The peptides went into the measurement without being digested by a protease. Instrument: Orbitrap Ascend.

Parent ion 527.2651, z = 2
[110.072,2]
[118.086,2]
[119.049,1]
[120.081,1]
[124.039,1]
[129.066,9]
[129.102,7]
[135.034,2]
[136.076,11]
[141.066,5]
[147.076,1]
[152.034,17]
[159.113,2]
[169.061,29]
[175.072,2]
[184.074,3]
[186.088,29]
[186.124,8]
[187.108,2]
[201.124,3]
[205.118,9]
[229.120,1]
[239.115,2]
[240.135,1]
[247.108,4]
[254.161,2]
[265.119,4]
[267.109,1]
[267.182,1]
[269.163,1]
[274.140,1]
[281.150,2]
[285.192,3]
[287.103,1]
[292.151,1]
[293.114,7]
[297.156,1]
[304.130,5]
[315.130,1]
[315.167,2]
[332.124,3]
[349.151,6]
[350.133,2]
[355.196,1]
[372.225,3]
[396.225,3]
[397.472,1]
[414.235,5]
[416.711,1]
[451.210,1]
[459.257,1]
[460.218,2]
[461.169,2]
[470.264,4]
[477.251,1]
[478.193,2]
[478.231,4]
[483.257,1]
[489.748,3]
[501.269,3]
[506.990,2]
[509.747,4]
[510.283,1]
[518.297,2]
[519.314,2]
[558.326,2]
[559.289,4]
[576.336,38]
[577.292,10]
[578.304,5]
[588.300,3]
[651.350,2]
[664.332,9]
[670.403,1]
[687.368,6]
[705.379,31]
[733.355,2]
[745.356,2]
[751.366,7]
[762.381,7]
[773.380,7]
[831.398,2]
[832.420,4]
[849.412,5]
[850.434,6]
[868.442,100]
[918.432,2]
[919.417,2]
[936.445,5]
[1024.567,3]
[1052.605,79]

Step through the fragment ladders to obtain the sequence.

In neutral form, the 2+ precursor at m/z 527.2651 has a mass of 1052.516 Da.

Stepping through the y ions from the C-terminus, beginning from water plus a proton (19.018):
y1 118.086: +99.068 = V
y2 205.118: +87.032 = S
y3 292.151: +87.033 = S
y5 519.314: +227.163 = a gap that fits K + V (order open)
y6 576.336: +57.022 = G
y7 705.379: +129.043 = E
y8 868.442: +163.063 = Y
Delta (MH+ - last y): 185.08 = a gap that fits A + N, or G + Q (order open)

b fragments, read from the N-terminus, starting with one proton (1.007):
b2 186.088: +185.081 = a gap that fits A + N, or G + Q (order open)
b3 349.151: +163.063 = Y
b4 478.193: +129.042 = E
b ion 762.381: +284.188 = a gap that fits K + R (order open)
b ion 849.412: +87.031 = S
b ion 936.445: +87.033 = S
From the last b ion to the whole peptide (MH+, less water): 99.07 = V

That gives {185.081}YEG{227.163}SSV; these steps do not settle the rest.

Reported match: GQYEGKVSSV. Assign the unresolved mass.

GQ accounts for the 185.081 gap (calc. 185.080).
KV accounts for the 227.163 gap (calc. 227.163).
Calculated mass 1052.514 Da; observed 1052.516 Da.

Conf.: firm
Fragment matches: 118.086 (y1); 136.076 (immonium Y); 147.076 (int SS-CO); 169.061 (b2-NH3); 175.072 (int SS); 186.088 (b2); 186.124 (int GK); 187.108 (y2-H2O); 205.118 (y2); 265.119 (int YE-CO); 274.140 (y3-H2O); 285.192 (int GKV); 292.151 (y3); 293.114 (int YE); 297.156 (int EGK-H2O); 315.167 (int EGK); 332.124 (b3-NH3); 349.151 (b3); 350.133 (int YEG); 372.225 (int GKVS); 414.235 (int EGKV); 461.169 (b4-NH3); 478.193 (b4); 478.231 (int YEGK); 489.748 (y9-H2O 2+); 519.314 (y5); 558.326 (y6-H2O); 576.336 (y6); 687.368 (y7-H2O); 705.379 (y7); 745.356 (b7-NH3); 762.381 (b7); 831.398 (b8-H2O); 849.412 (b8); 850.434 (y8-H2O); 868.442 (y8); 918.432 (b9-H2O); 919.417 (b9-NH3); 936.445 (b9)